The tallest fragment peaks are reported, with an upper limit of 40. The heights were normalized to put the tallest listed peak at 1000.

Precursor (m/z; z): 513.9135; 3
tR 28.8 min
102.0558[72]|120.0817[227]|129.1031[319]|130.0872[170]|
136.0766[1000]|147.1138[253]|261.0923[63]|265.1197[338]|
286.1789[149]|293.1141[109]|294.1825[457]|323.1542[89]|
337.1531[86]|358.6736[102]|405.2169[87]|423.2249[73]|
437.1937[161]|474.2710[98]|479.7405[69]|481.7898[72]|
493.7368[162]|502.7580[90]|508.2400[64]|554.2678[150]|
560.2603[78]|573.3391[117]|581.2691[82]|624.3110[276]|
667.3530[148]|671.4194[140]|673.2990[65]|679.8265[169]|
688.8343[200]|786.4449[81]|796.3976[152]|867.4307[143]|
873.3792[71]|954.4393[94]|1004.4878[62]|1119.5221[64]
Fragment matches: 147.1138 -> y1 +K, 294.1825 -> y2 +F, 423.2249 -> y3 +E, 554.2678 -> y4 +M, 667.3530 -> y5 +L, 796.3976 -> y6 +E, 867.4307 -> y7 +A, 1004.4878 -> y8 +H, 1119.5221 -> y9 +D, 560.2603 -> y9 2+, 624.3110 -> y10 2+ +K, 688.8343 -> y11 2+ +E, 293.1141 -> b2 +YE, 673.2990 -> b5 +KDH, 337.1531 -> b5 2+, 873.3792 -> b7 +AE, 437.1937 -> b7 2+, 493.7368 -> b8 2+ +L, 129.1031 -> y1-H2O, 130.0872 -> y1-NH3, 405.2169 -> y3-H2O, 679.8265 -> y11-H2O 2+, 265.1197 -> a2, 508.2400 -> precursor-NH3 3+, 261.0923 -> internal ME, 102.0558 -> immonium E, 120.0817 -> immonium F, 136.0766 -> immonium Y
Rank 1: YEKDHAELMEFK - confident, 99%
Elemental formula: C69H102N16O22S; Calculated monoisotopic mass: 1538.7075 Da; Error: +7.2 ppm; Share of listed intensity explained: 82%; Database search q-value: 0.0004; Neutral mass: 1538.719 Da; Residues whose order the peaks leave open: none

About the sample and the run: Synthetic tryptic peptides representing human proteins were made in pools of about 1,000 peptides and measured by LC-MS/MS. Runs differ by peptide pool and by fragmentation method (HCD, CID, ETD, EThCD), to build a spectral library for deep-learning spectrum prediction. Sample conditions: run type: standard; material: synthetic tryptic peptide pool. Acquisition: HCD on Orbitrap Fusion ETD. Source: synthetic peptides.